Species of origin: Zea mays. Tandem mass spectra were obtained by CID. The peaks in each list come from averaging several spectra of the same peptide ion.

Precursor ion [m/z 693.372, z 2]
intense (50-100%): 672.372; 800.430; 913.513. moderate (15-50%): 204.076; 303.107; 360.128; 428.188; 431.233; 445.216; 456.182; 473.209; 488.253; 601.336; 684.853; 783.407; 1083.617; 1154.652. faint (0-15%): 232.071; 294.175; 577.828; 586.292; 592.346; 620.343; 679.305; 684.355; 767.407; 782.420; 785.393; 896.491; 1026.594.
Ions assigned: 294.175 (y2+ +FK) | 431.233 (y3+ +H) | 488.253 (y4+ +G) | 601.336 (y5+ +I) | 672.372 (y6+ +A) | 800.430 (y7+ +Q) | 913.513 (y8+ +I) | 1026.594 (y9+ +I) | 1083.617 (y10+ +G) | 1154.652 (y11+ +A) | 577.828 (y11++) | 232.071 (b2+ +C[Carbamidomethyl]A) | 303.107 (b3+ +A) | 360.128 (b4+ +G) | 473.209 (b5+ +I) | 586.292 (b6+ +I) | 783.407 (y7-NH3+) | 896.491 (y8-NH3+) | 204.076 (a2+) | 445.216 (a5+) | 684.355 (precursor-H2O++) | 684.853 (precursor-NH3++)
Assignment: C[Carbamidomethyl]AAGIIQAIGHFK
Confidence: 99%
Mods: carbamidomethylation on C1; Calculated mass: 1384.7285 Da; Cleavages seen: 10 of 12; Source protein: Sucrose-phosphatase 1 (SPP1, Q9FQ11); Protein's organism: Zea mays